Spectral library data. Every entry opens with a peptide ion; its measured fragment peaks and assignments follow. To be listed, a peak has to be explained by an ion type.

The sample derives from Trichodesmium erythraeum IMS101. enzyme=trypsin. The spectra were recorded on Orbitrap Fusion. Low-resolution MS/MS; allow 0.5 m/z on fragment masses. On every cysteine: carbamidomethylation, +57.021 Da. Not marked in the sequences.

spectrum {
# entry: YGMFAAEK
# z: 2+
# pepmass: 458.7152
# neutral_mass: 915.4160
> 753.25;999 y7
> 565.24;848 y5
> 347.17;819 y3
> 418.20;763 y4
> 754.27;535 y7 13C
> 147.10;485 y1
> 276.15;484 y2
> 258.17;475 y2-H2O
> 221.10;464 b2
> 566.20;322 y5 13C
> 193.16;317 a2
> 696.27;308 y6
> 419.14;287 y4 13C
> 697.29;171 y6 13C
}
Estimated confidence: 99%